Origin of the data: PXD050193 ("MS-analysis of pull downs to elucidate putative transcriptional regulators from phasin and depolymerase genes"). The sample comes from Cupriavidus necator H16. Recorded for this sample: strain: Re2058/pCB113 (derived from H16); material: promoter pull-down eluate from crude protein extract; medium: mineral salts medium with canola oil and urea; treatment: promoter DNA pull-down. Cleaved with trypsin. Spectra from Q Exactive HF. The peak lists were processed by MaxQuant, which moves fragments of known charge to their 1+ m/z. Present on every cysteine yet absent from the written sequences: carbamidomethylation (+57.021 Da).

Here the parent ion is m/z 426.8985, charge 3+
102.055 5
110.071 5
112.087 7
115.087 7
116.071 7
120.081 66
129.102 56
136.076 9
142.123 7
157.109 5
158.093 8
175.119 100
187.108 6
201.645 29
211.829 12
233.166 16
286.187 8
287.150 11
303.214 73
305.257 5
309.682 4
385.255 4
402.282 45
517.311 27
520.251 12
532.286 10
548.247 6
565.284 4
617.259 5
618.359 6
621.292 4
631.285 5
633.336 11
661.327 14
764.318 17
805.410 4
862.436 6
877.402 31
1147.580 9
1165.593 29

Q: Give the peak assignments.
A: y1 +R at 175.119; y2 +K at 303.214; y3 +V at 402.282; y3++ at 201.645; y4 +D at 517.311; y5 +T at 618.359; y5++ at 309.682; y7 +DE at 862.436; y9 +FR at 1165.593; b4 at 532.286; b5 +E at 661.327; b7 +TD at 877.402; y1-H2O at 157.109; y1-NH3 at 158.093; y2-NH3 at 286.187; y3-NH3 at 385.255; y9-H2O at 1147.580; a2 at 233.166; a5 at 633.336; int. FRDE at 548.247; E immonium at 102.055; R-NH3 immonium at 112.087; F immonium at 120.081

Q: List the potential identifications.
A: LFRDETDVKR
Probability correct: 99%

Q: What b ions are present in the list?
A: b4, b5 and b7.

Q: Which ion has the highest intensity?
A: Ion y1 is the peak at m/z 175.119: the last residue (R), charge 1+.

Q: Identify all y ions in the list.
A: y1, y2, y3, y4, y5, y7 and y9.

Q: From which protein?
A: DUF47 domain-containing protein (H16_A2274, Q0K9F0), residues 166 to 175.